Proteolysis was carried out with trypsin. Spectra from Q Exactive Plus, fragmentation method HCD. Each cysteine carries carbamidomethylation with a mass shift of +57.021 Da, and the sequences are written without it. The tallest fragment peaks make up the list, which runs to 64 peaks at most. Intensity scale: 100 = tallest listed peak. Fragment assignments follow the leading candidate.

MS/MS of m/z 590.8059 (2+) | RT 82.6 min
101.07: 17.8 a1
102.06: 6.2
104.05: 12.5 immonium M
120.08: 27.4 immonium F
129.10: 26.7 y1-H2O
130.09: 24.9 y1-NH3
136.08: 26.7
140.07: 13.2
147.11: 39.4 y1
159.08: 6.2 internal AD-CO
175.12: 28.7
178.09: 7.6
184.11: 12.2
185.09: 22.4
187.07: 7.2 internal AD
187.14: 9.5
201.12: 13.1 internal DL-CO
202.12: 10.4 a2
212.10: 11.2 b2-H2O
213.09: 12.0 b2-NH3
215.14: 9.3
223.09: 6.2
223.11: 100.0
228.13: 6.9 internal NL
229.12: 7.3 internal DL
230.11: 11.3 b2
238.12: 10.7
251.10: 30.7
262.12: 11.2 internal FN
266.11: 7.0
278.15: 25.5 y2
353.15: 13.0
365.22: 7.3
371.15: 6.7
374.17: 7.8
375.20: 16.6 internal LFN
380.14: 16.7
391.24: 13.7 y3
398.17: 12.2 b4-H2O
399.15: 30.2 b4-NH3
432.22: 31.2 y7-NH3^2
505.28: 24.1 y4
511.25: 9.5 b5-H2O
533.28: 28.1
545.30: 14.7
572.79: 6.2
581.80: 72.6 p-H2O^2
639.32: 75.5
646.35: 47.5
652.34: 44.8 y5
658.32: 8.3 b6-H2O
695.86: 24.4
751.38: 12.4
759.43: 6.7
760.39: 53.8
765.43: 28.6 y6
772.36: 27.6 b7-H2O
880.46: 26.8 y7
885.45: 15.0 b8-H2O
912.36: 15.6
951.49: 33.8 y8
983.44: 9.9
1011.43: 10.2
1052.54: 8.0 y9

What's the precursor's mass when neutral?
In daltons, 1179.597, from (m/z − 1.00728) × 2.

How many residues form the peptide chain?
Number of residues: 10.

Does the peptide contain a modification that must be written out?
No modification to report.

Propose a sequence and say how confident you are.
1. QTADLFNLMK [0.99]

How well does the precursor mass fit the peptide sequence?
Compared with the calculated m/z (590.8052), the error amounts to +1.2 ppm.